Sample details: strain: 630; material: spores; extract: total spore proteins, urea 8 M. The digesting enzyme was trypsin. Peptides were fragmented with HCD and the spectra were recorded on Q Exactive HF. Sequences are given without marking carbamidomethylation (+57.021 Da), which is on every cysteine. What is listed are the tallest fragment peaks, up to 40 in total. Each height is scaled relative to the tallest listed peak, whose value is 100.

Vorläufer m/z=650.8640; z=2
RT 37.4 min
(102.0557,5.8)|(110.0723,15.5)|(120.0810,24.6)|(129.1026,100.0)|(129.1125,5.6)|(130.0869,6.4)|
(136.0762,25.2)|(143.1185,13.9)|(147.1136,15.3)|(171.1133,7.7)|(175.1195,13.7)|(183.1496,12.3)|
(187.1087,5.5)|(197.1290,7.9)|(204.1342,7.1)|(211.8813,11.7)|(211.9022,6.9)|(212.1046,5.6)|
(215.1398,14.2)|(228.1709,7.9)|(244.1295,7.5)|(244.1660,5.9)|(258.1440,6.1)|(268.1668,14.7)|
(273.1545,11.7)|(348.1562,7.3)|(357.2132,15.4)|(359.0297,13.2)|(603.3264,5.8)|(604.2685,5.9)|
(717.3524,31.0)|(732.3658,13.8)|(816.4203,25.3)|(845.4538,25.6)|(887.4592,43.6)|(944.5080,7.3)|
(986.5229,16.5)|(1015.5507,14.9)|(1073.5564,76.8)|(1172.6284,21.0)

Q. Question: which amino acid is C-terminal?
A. R, that is, arginine.

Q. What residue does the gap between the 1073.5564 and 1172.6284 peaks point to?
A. A difference of 99.0720 is observed; it matches valine (V), residue mass 99.0684.

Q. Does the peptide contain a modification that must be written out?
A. None to report.

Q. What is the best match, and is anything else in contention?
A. KVSVAVLEENGR, probability 99%

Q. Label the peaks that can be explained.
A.
m/z 1073.5564: y10
m/z 887.4592: y8
m/z 717.3524: y6
m/z 816.4203: y7
m/z 1172.6284: y11
m/z 986.5229: y9
m/z 357.2132: int. VSVA
m/z 175.1195: y1
m/z 228.1709: b2
m/z 258.1440: int. SVA
m/z 604.2685: y5
m/z 102.0557: imm E
m/z 129.1125: imm R

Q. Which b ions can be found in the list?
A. b2.